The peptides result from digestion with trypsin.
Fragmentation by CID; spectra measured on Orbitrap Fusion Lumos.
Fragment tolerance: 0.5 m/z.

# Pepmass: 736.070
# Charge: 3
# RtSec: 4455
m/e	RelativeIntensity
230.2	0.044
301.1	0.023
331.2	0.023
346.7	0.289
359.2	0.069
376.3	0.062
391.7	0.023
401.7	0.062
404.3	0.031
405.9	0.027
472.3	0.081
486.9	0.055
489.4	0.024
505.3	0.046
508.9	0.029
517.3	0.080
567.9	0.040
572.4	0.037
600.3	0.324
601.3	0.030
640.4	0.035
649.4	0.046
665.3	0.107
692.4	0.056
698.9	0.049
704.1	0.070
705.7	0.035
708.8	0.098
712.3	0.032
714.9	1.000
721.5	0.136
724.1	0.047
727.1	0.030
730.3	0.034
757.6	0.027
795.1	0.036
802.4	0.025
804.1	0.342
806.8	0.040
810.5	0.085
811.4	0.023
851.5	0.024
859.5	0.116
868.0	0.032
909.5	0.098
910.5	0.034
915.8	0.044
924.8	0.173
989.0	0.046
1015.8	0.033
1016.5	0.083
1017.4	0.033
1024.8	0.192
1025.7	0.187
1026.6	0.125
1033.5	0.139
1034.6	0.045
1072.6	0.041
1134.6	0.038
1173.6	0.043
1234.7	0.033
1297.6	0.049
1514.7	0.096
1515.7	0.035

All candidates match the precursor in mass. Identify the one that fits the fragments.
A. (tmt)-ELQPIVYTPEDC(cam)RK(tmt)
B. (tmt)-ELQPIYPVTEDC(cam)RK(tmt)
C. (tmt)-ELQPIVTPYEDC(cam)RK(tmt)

A - (tmt)-ELQPIVYTPEDC(cam)RK(tmt).

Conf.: high
Peak assignments: 376.3 = y1, 692.4 = y3, 346.7 = y3²⁺, 404.3 = y4²⁺, 1033.5 = y6, 517.3 = y6²⁺, 1134.6 = y7, 567.9 = y7²⁺, 1297.6 = y8, 649.4 = y8²⁺, 698.9 = y9²⁺, 804.1 = y11²⁺, 868.0 = y12²⁺, 924.8 = y13²⁺, 472.3 = b2, 600.3 = b3, 810.5 = b5, 909.5 = b6, 1072.6 = b7, 1173.6 = b8, 1514.7 = b11, 1016.5 = y6-NH3, 640.4 = y8-H2O²⁺, 331.2 = a1, 572.4 = a3, 601.3 = b3+i, 811.4 = b5+i, 910.5 = b6+i, 1017.4 = y6-NH3+i, 1034.6 = y6+i, 1515.7 = b11+i